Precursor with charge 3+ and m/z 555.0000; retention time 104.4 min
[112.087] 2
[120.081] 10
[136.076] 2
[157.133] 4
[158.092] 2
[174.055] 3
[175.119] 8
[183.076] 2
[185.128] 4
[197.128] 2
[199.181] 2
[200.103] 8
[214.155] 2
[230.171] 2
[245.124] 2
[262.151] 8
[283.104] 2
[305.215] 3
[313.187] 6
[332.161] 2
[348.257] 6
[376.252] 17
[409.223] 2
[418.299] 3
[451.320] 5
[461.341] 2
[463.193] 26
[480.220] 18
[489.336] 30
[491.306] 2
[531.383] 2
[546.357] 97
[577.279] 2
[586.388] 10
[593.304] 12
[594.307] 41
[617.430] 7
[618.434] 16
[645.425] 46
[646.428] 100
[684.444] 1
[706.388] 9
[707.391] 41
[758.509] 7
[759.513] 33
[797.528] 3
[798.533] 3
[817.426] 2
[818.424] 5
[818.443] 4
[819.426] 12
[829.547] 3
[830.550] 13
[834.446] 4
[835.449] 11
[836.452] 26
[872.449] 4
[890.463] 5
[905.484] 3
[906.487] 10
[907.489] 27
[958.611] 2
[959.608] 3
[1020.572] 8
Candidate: (tmtpro)-ALGVLAQLIW(diox)SR (90%)
Calculated monoisotopic mass: 1661.9789 Da; Precursor mass error: -0.5 ppm; Bonds covered: 11 of 11; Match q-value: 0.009; Neutral mass: 1661.978 Da
Peak labels: 175.119: y1 | 262.151: y2 | 480.220: y3 | 593.304: y4 | 706.388: y5 | 834.446: y6 | 905.484: y7 | 376.252: b1 | 489.336: b2 | 546.357: b3 | 645.425: b4 | 758.509: b5 | 829.547: b6 | 158.092: y1-NH3 | 245.124: y2-NH3 | 463.193: y3-NH3 | 817.426: y6-NH3 | 348.257: a1 | 461.341: a2 | 617.430: a4 | 157.133: int. LA-CO | 185.128: int. LA | 200.103: int. AQ | 313.187: int. LAQ | 332.161: int. IW(diox) | 112.087: imm. R-NH3 | 305.215: intact tag

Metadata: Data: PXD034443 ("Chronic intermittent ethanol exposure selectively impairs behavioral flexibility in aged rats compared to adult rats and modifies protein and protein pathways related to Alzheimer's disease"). Organism: Rattus norvegicus. Sample conditions: material: hippocampus; time: young adult (8 weeks old at start); tmt mix: ethanol gavage and water gavage rats; fraction: 18. Proteins were subjected to digestion with trypsin. Acquired on Q Exactive HF.